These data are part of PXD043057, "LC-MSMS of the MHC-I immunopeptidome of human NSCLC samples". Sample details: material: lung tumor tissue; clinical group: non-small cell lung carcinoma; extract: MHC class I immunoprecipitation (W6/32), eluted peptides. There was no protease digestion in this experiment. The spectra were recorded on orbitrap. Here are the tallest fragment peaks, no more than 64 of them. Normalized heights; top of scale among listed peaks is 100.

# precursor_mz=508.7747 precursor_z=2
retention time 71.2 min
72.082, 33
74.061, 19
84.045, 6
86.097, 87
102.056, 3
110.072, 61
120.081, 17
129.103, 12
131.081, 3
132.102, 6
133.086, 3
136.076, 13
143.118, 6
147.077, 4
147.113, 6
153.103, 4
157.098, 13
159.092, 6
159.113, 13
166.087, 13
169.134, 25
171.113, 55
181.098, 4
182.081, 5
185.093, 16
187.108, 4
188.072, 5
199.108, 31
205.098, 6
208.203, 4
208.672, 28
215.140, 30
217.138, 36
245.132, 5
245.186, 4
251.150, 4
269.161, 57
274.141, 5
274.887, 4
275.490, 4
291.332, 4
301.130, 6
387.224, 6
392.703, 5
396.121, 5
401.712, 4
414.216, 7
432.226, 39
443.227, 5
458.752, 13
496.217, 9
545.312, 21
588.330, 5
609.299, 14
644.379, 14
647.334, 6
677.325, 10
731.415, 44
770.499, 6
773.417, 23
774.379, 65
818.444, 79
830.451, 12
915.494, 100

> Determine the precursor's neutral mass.
The calculation (m/z − 1.00728) × 2 returns 1015.535 Da.

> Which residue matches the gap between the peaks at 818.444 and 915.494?
Observed difference: 97.050. Matching residue: proline (P). Residue mass: 97.053.

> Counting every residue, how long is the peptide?
It has 9 residues.

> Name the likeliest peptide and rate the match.
TPSSVIYHL
Confidence: 99%

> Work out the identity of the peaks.
132.102 (y1+), 269.161 (y2+), 432.226 (y3+), 545.312 (y4+), 644.379 (y5+), 731.415 (y6+), 818.444 (y7+), 915.494 (y8+), 199.108 (b2+), 443.227 (b8++), 251.150 (y2-H2O+), 414.216 (y3-H2O+), 181.098 (b2-H2O+), 74.061 (a1+), 171.113 (a2+), 157.098 (PS-CO internal), 159.113 (SV-CO internal), 185.093 (PS internal), 187.108 (SV internal), 274.141 (SSV internal), 301.130 (YH internal), 387.224 (SSVI internal), 72.082 (V immonium), 86.097 (L/I immonium), 110.072 (H immonium), 136.076 (Y immonium)

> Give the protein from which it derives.
Transient receptor potential cation channel subfamily M member 2 (TRPM2, O94759), residues 149 to 157.